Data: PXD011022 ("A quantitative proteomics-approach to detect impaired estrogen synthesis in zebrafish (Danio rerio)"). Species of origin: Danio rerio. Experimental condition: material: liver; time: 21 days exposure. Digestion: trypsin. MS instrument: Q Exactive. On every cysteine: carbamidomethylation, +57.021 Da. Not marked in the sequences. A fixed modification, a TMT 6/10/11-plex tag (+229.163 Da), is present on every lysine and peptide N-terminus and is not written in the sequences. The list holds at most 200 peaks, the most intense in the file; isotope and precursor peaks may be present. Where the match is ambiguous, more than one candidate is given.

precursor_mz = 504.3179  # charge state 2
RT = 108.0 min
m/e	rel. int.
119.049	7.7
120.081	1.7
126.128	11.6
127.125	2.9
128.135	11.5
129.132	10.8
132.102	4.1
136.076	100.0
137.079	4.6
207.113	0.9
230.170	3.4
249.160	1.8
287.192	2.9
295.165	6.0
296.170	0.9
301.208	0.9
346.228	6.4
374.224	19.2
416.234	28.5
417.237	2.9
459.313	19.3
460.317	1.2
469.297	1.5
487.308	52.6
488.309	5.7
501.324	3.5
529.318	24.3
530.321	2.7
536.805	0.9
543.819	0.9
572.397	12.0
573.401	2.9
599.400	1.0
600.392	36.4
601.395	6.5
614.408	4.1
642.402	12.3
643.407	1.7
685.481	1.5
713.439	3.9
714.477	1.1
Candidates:
#1 GSLILYL - 45%
#2 GSLIIYL - 45%
#3 GSLIIYI - 5%
Observed mass: 1006.621 Da
Peak labels, taking the likeliest candidate: Y immonium at 136.076, b3+ at 487.308, b4+ at 600.392, a3+ at 459.313, b2+ at 374.224, a4+ at 572.397, tag reporter at 126.128, tag reporter at 128.135, tag reporter at 129.132, b4+ M+1 at 601.395, a2+ at 346.228, y2+ at 295.165, b3+ M+1 at 488.309, Y immonium M+1 at 137.079, y1+ at 132.102, tag ion at 230.170, b1+ at 287.192, tag reporter at 127.125, a4+ M+1 at 573.401, b3-H2O+ at 469.297, a3+ M+1 at 460.317, y2+ M+1 at 296.170